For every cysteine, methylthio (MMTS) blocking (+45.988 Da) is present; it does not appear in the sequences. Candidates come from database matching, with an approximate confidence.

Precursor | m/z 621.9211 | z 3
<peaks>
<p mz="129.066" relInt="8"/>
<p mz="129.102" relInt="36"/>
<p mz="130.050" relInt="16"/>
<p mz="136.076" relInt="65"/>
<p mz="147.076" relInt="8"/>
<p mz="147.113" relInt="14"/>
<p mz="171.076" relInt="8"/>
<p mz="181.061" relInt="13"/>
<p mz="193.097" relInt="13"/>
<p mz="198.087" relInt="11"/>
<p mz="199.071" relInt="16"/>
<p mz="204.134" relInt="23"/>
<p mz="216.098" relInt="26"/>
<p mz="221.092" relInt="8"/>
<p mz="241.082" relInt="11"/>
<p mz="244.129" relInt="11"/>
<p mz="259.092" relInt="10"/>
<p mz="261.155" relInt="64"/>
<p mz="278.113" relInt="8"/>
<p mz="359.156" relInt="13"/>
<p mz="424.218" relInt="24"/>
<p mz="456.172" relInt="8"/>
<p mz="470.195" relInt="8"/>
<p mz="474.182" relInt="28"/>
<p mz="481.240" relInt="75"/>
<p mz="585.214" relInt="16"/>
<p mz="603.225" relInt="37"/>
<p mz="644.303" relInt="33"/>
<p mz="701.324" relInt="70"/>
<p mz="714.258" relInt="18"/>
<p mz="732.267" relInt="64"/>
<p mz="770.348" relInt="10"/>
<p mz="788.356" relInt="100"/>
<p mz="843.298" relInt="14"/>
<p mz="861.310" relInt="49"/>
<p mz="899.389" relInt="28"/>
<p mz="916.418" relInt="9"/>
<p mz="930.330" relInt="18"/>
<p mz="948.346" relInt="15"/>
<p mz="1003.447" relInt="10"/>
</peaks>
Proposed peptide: KDDDEEESQSGYGYGGK - 0.99
PTMs: none | Formula: C76H110N20O35 | Calculated monoisotopic mass: 1862.7442 Da | Precursor error: -1.5 ppm | Intensity explained: 93% | Bond coverage: 15 of 16 | Organism: Marchantia polymorpha | Neutral mass: 1862.741 Da
Fragment assignments: y1-H2O 129.102; immonium Y 136.076; y1 147.113; b3-H2O 2+ 171.076; int. GY-CO 193.097; int. SQ-H2O 198.087; y2 204.134; int. SQ 216.098; int. GY 221.092; int. EE-H2O 241.082; b2 244.129; int. EE 259.092; y3 261.155; int. GYG 278.113; b3 359.156; y4 424.218; b4-H2O 456.172; b4 474.182; y5 481.240; b5-H2O 585.214; b5 603.225; y6 644.303; y7 701.324; b6-H2O 714.258; b6 732.267; y8-H2O 770.348; y8 788.356; b7-H2O 843.298; b7 861.310; y9-NH3 899.389; y9 916.418; b8-H2O 930.330; b8 948.346; y10 1003.447

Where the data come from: This sample is of Marchantia polymorpha origin. The sample was digested using trypsin. Spectra were recorded on Orbitrap Exploris 480 using HCD fragmentation.